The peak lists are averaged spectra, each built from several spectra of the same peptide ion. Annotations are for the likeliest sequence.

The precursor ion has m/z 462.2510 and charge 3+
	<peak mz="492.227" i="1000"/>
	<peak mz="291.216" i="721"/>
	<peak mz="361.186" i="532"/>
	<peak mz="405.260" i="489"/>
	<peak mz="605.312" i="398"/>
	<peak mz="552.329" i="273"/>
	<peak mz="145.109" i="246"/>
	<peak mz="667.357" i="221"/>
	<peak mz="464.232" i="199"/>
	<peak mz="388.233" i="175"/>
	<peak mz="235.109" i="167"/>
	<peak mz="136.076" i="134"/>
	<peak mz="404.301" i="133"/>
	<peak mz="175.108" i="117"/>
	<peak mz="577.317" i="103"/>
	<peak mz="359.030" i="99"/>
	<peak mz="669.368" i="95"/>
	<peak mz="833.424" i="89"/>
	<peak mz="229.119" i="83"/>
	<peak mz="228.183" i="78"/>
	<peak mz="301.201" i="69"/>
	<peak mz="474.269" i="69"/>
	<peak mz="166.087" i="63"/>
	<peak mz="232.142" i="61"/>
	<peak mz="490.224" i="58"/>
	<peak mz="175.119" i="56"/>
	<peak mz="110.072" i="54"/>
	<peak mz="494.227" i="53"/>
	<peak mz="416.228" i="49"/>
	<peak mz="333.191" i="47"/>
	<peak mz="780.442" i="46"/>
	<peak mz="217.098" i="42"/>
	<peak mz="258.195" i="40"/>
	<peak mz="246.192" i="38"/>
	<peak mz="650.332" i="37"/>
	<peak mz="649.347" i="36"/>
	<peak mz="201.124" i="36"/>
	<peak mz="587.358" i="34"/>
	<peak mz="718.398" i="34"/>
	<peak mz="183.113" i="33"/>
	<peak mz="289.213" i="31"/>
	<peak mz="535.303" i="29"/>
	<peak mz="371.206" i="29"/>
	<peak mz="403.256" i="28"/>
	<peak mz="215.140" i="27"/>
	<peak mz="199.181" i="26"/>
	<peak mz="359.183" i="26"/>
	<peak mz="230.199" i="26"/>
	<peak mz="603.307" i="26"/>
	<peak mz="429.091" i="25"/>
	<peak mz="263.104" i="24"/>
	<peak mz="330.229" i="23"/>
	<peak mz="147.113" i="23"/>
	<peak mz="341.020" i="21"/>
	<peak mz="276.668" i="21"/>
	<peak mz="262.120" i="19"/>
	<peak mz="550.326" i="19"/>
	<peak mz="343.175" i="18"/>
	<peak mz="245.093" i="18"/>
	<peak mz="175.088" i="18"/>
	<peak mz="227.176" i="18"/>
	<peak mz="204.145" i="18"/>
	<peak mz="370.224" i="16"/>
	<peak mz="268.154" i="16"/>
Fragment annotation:
291.216  y1 +K(itraq4)
405.260  y2 +N
552.329  y3 +F
276.668  y3^2
667.357  y4 +D
780.442  y5 +L
232.142  b1 +(itraq4)-S
361.186  b2 +E
492.227  b3 +M
605.312  b4 +I
718.398  b5 +L
833.424  b6 +D
388.233  y2-NH3
535.303  y3-NH3
268.154  y3-NH3^2
649.347  y4-H2O
650.332  y4-NH3
343.175  b2-H2O
204.145  a1
333.191  a2
464.232  a3
577.317  a4
199.181  IL-CO internal
201.124  LD-CO internal
227.176  IL internal
229.119  LD internal
235.109  DF-CO internal
262.120  FN internal
263.104  DF internal
145.109  whole tag
Peptide: (itraq4)-SEMILDFNK(itraq4)
Confidence in the match: 0.99
Chemical formula: C56[13C]6H101N13[15N]2O18S
Bond coverage: 8 of 8
Order not shown by the fragments: none

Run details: The sample under study is from Plasmodium falciparum. Ion dissociation was performed by HCD.